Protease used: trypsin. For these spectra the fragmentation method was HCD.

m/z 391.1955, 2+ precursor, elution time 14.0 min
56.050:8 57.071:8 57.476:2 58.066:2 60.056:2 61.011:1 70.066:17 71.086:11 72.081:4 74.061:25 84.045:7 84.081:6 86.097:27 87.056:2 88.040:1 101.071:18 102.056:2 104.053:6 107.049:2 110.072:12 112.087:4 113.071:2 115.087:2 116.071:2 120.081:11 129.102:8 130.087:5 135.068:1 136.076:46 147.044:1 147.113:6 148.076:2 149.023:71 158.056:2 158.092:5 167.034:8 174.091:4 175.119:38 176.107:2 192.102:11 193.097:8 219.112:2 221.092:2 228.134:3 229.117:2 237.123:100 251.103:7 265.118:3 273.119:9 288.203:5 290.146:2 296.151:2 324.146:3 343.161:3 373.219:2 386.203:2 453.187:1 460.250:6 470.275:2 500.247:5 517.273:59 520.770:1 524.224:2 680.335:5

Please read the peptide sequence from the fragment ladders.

The precursor ion (m/z 391.1955, charge 2+) has a neutral mass of 780.376 Da.

y series read C-terminus first; origin at water plus a proton (19.018):
y1 175.119: +156.101 = R
y2 290.146: +115.027 = D
y4 460.250: +170.104 = maybe A + V, or G + L/I; order not shown
y5 517.273: +57.023 = G
y6 680.335: +163.062 = Y
Step from the last y ion to MH+: 101.05 = T

So far the sequence reads TYG[170.104]DR, with masses in place of the unread parts.

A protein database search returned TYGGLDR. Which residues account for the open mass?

170.104: GL, 170.106 by calculation
Whole peptide: calculated 780.377 Da, measured 780.376.

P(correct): 0.99
Interpreted peaks: a(2) 237.12; y(5) 517.27; imm Y 136.08; y(1) 175.12; imm L/I 86.10; a(1) 74.06; y(2)-NH3 273.12; internal-YG-CO 193.10; y(4) 460.25; y(1)-NH3 158.09; y(6) 680.34; y(5)-NH3 500.25; imm R-NH3 112.09; internal-GGL 228.13; b(2) 265.12; internal-GGLD 343.16; y(2) 290.15; y(3)-NH3 386.20; internal-LD 229.12; internal-YG 221.09; imm D 88.04